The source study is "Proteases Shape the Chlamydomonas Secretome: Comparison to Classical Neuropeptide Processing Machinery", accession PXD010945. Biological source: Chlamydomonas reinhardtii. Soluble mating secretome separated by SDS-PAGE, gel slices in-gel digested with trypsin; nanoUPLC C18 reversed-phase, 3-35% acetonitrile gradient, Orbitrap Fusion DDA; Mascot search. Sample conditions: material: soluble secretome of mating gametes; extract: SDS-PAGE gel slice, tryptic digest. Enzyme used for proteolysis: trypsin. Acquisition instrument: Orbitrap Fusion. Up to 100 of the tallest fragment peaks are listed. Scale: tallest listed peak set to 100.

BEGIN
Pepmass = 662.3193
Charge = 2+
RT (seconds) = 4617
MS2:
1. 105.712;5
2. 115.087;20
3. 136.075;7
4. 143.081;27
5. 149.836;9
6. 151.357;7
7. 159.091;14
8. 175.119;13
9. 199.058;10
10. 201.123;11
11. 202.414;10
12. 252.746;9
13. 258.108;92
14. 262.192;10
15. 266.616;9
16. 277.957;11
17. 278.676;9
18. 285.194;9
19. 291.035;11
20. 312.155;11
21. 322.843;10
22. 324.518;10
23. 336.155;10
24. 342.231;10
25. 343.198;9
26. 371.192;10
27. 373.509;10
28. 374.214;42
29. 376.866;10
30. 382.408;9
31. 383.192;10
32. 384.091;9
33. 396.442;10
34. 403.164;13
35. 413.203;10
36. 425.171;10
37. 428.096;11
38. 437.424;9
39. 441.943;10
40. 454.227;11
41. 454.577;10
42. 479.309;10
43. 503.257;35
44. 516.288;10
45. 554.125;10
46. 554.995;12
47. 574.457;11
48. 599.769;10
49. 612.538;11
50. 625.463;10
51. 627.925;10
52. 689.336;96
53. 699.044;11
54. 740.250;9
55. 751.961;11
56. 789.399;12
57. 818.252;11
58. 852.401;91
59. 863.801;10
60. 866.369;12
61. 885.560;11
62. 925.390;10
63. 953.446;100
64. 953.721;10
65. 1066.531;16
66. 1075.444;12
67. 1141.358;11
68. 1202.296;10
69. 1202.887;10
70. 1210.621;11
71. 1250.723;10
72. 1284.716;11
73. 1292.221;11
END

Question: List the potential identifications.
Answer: AADLTYWEGAAR
Conf.: 99%

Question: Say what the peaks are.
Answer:
953.446 y8
689.336 y6
258.108 b3
852.401 y7
374.214 y4
503.257 y5
143.081 b2
115.087 a2
1066.531 y9
159.091 immonium W
175.119 y1
454.227 b5-H2O
371.192 b4
343.198 a4
136.075 immonium Y

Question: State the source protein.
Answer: UDP-glucose 6-dehydrogenase (CHLRE_06g278185v5, A8J914), residues 99 to 110 (not unique: other genes encoding it, 1).

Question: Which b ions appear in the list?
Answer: b2, b3 and b4.